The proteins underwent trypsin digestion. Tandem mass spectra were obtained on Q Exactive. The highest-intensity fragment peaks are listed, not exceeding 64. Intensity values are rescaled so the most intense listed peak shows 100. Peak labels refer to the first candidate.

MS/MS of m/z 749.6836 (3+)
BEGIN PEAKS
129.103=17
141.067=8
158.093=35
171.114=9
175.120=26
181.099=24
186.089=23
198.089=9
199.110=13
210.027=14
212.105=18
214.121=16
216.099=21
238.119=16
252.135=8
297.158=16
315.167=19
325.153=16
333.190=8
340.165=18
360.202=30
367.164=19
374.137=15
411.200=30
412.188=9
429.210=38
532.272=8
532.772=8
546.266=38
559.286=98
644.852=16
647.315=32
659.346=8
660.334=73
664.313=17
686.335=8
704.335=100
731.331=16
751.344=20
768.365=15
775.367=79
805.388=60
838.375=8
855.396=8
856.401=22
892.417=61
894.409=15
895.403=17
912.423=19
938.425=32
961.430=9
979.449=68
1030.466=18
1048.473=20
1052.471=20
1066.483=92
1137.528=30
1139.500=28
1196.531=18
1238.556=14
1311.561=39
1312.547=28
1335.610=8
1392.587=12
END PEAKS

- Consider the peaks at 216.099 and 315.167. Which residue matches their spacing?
  They sit 99.068 apart, and that matches valine (V) (residue mass 99.068).

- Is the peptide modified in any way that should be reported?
  No, none to report.

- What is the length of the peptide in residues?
  It contains 23 residues.

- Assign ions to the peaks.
  175.12 y1 +R, 360.20 y3 +GQ, 546.27 y5 +GE, 647.32 y6 +T, 704.34 y7 +G, 805.39 y8 +T, 892.42 y9 +S, 979.45 y10 +S, 1066.48 y11 +S, 1137.53 y12 +A, 1238.56 y13 +T, 1335.61 y14 +P, 216.10 b2 +QS, 315.17 b3 +V, 429.21 b4 +N, 768.37 b7 +PNQ, 855.40 b8 +S, 912.42 b9 +G, 158.09 y1-NH3, 686.34 y7-H2O, 961.43 y10-H2O, 1048.47 y11-H2O, 731.33 y16-H2O²⁺, 198.09 b2-H2O, 297.16 b3-H2O, 411.20 b4-H2O, 412.19 b4-NH3, 751.34 b7-NH3, 838.38 b8-NH3, 894.41 b9-H2O, 895.40 b9-NH3, 171.11 internal PT-CO, 181.10 internal PT-H2O, 186.09 internal GQ, 199.11 internal PT, 212.11 internal NP, 214.12 internal VN, 340.17 internal PNQ

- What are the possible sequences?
  1) QSVNPNQSGPTASSSTGTGEGQR	99%

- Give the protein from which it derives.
  Ubiquinone biosynthesis protein (Q9LMB3), residues 55 to 77; it is shared, with other genes numbering 4.

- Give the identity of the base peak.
  For m/z 704.335, the assignment is y7: the last 7 residues (GTGEGQR), charge 1+.

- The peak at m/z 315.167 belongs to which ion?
  m/z 315.167 is due to b3, that is, the first 3 residues (QSV), charge 1+.

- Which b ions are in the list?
  b2, b3, b4, b7, b8 and b9.